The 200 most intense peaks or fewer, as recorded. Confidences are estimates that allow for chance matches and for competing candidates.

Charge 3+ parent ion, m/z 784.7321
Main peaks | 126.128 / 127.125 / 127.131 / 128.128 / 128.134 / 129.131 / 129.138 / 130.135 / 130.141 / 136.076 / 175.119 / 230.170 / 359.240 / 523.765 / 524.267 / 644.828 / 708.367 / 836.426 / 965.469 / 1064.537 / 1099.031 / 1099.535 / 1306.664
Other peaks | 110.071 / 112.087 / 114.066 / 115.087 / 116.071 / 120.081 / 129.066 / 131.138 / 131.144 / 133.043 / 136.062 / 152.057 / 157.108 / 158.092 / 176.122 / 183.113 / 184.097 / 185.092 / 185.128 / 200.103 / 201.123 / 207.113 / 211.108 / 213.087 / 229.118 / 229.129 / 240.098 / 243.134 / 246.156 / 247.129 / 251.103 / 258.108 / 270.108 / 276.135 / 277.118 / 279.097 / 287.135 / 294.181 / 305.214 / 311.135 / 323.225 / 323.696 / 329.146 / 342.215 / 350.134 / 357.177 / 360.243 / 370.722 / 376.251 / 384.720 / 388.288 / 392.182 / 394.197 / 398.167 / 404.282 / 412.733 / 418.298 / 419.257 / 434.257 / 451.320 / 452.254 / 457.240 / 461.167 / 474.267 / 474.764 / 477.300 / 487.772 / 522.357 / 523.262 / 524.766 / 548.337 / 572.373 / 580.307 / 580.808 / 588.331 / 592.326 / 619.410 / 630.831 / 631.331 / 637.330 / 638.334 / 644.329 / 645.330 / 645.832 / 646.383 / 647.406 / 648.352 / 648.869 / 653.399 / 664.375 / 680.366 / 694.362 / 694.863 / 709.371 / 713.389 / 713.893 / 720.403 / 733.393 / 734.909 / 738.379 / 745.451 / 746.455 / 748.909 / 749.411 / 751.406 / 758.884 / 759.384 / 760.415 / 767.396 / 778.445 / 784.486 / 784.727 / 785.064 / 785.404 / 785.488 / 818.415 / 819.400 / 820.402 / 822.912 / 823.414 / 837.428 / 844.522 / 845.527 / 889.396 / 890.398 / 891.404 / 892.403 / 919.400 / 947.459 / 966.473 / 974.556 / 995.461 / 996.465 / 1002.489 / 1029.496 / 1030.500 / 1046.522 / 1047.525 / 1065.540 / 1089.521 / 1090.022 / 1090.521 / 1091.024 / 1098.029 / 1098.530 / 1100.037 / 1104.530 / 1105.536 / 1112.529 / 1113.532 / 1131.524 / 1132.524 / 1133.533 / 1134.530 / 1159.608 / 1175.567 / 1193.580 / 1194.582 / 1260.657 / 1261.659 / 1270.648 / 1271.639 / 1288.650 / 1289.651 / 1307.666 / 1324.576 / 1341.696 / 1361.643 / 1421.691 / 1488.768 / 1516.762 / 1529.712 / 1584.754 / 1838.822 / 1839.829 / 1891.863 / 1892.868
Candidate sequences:
1. (tmtpro)-RGYSYDLEVEQAYDLAR | very strong, 99%
Modifications: a TMTpro tag on the N-terminus; Chemical formula: C98[13C]7H159N25[15N]2O34; Calculated monoisotopic mass: 2351.1718 Da; Precursor mass error: +1.1 ppm; Bond coverage: 14 of 16
Fragment annotation:
- 112.087: imm R-17
- 126.128: tag reporter
- 127.125: tag reporter
- 127.131: tag reporter
- 128.128: tag reporter
- 128.134: tag reporter
- 129.131: tag reporter
- 129.138: tag reporter
- 130.135: tag reporter
- 130.141: tag reporter
- 131.138: tag reporter
- 131.144: tag reporter
- 136.076: imm Y
- 157.108: y1-18
- 158.092: y1-17
- 175.119: y1
- 176.122: y1 isotope
- 185.128: int LA
- 200.103: int QA
- 201.123: int DL-28
- 229.118: int DL
- 229.129: y2-17
- 240.098: int EQ-18
- 243.134: int LE
- 246.156: y2
- 251.103: int YS
- 258.108: int EQ
- 279.097: int YD
- 305.214: whole tag
- 311.135: int EQA-18
- 329.146: int EQA
- 342.215: y3-17
- 350.134: int AYD
- 357.177: int VEQ
- 359.240: y3
- 360.243: y3 isotope
- 384.720: b4(2+)
- 392.182: int YDL
- 457.240: y4-17
- 474.267: y4
- 523.765: b6(2+)
- 524.267: b6(2+) isotope
- 524.766: b6(2+) 2nd isotope
- 580.307: b7(2+)
- 580.808: b7(2+) isotope
- 637.330: y5
- 638.334: y5 isotope
- 644.828: b8(2+)
- 645.330: b8(2+) isotope
- 645.832: b8(2+) 2nd isotope
- 653.399: a3
- 664.375: b3-17
- 694.362: b9(2+)
- 694.863: b9(2+) isotope
- 708.367: y6
- 709.371: y6 isotope
- 751.406: b4-17
- 758.884: b10(2+)
- 759.384: b10(2+) isotope
- 784.727: precursor(3+)
- 785.064: precursor(3+) isotope
- 785.404: precursor(3+) 2nd isotope
- 818.415: y7-18
- 819.400: y7-17
- 820.402: y7-17 isotope
- 822.912: b11(2+)
- 823.414: b11(2+) isotope
- 836.426: y7
- 837.428: y7 isotope
- 947.459: y8-18
- 965.469: y8
- 966.473: y8 isotope
- 1029.496: b6-17
- 1030.500: b6-17 isotope
- 1046.522: b6
- 1047.525: b6 isotope
- 1064.537: y9
- 1065.540: y9 isotope
- 1159.608: b7
- 1175.567: y10-18
- 1193.580: y10
- 1194.582: y10 isotope
- 1260.657: a8
- 1261.659: a8 isotope
- 1270.648: b8-18
- 1288.650: b8
- 1289.651: b8 isotope
- 1306.664: y11
- 1307.666: y11 isotope
- 1421.691: y12
- 1488.768: a10
- 1516.762: b10
- 1584.754: y13
- 1891.863: y16
- 1892.868: y16 isotope

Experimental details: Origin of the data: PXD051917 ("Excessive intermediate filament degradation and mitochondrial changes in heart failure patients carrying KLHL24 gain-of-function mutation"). Origin (species): Homo sapiens. Digestion protease: trypsin. Instrument: Orbitrap Exploris 480; fragmentation: HCD.